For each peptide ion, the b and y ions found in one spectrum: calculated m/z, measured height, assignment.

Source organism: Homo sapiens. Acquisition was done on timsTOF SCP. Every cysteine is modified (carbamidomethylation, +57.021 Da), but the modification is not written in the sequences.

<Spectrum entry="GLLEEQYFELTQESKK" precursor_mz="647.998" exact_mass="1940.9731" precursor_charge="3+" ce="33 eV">
<mz>362.2398 491.2824 636.8271 720.3887 765.3777 829.8990 833.4727 886.4411</mz>
<intensity>4473 5723 10000 4407 6514 5854 3354 5527</intensity>
<annotation>"y3" "y4" "y10(2+)" "y6" "y12(2+)" "y13(2+)" "y7" "y14(2+)"</annotation>
</Spectrum>

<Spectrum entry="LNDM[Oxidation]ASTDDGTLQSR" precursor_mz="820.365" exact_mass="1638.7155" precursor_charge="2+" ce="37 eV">
<mz>343.1612 490.1966 503.2936 561.2337 648.2657 661.3628 776.3897 891.4166 992.4644 1079.4963 1150.5334</mz>
<intensity>5361 4509 5752 5361 4380 5425 4575 4053 10000 3921 5229</intensity>
<annotation>"b3" "b4" "y4" "b5" "b6" "y6" "y7" "y8" "y9" "y10" "y11"</annotation>
</Spectrum>

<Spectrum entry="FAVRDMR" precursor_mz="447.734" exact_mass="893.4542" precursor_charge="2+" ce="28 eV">
<mz>219.1128 306.1594 318.1812 421.1864 474.2823 577.2875 589.3093 676.3559 720.3497 747.3930</mz>
<intensity>2554 10000 3149 1026 2720 645 6729 1622 2029 1432</intensity>
<annotation>"b2" "y2" "b3" "y3" "b4" "y4" "b5" "y5" "b6" "y6"</annotation>
</Spectrum>

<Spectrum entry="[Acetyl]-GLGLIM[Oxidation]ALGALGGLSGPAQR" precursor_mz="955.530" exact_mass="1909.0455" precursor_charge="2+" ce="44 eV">
<mz>643.3484 728.4050 785.4265 827.4695 884.4910 955.5281 955.5320 1083.5906</mz>
<intensity>815 823 703 743 535 9463 10000 567</intensity>
<annotation>"b6" "y7" "y8" "b8" "b9" "b10" "y10" "y12"</annotation>
</Spectrum>

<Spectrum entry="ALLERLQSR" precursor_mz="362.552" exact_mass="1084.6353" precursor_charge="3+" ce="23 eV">
<mz>330.2010 390.2096 394.7223 451.2643 503.2936 507.8064 901.5214</mz>
<intensity>6387 4722 9536 10000 4307 5508 555</intensity>
<annotation>"y5(2+)" "y3" "y6(2+)" "y7(2+)" "y4" "y8(2+)" "y7"</annotation>
</Spectrum>

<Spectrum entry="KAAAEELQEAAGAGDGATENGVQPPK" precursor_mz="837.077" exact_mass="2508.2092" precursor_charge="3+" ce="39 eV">
<mz>244.1656 341.2183 342.2136 421.2243 469.2769 471.2562 485.2536 485.7456 520.7722 521.2642 549.2829 556.7828 568.3453 585.2935 600.2988 620.8121 625.3668 635.3071 670.8257 713.3828 735.3470 739.4097 770.3735 770.8655 821.3894 841.4414 868.4523 942.9321 969.5000 970.4840 971.4429 1020.9771 1041.5211 1097.5586 1112.5582 1155.5459 1169.5797 1212.5854 1240.6168 1269.6069</mz>
<intensity>6489 10000 5425 6543 4468 4893 5693 7715 7715 7236 4841 3564 4841 9575 3669 9204 4363 7871 3032 4734 4521 6597 3245 4575 5000 4309 5107 3669 2446 6914 4202 5640 7607 1862 2820 2820 3245 3989 2394 2500</intensity>
<annotation>"y2" "y3" "b4" "b8(2+)" "y4" "b5" "y9(2+)" "b9(2+)" "y10(2+)" "b10(2+)" "y11(2+)" "b11(2+)" "y5" "b12(2+)" "b6" "b13(2+)" "y6" "y13(2+)" "y14(2+)" "b7" "b16(2+)" "y7" "y17(2+)" "b17(2+)" "b18(2+)" "b8" "y8" "b20(2+)" "y9" "b9" "b21(2+)" "b22(2+)" "b10" "y11" "b11" "y24(2+)" "b12" "y12" "b13" "y13"</annotation>
</Spectrum>

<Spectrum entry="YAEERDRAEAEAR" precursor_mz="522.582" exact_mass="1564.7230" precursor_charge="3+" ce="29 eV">
<mz>246.1561 364.1503 375.1987 401.7119 446.2358 459.2254 460.7147 493.1929 537.2759 560.7545 575.2784 596.2731 646.3155 649.2940 660.7944 696.3129 701.8371 764.3210</mz>
<intensity>4324 3999 3352 10000 3135 5894 4487 4270 1135 8379 2649 4595 5459 3677 8867 3352 3892 3999</intensity>
<annotation>"y2" "b3" "y3" "y7(2+)" "y4" "y8(2+)" "b7(2+)" "b4" "y9(2+)" "b9(2+)" "y5" "b10(2+)" "y6" "b5" "b11(2+)" "b12(2+)" "y12(2+)" "b6"</annotation>
</Spectrum>

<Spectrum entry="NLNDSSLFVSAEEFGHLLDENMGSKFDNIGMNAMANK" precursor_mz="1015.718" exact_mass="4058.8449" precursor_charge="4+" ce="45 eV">
<mz>228.1343 332.1928 342.1772 457.2041 534.2704 544.2361 727.3500 744.3522 891.4207 921.9184 1304.0870</mz>
<intensity>7349 10000 5381 4470 3865 3560 6895 7500 2576 7119 682</intensity>
<annotation>"b2" "y3" "b3" "b4" "y5" "b5" "y13(2+)" "b7" "b8" "y17(2+)" "b24(2+)"</annotation>
</Spectrum>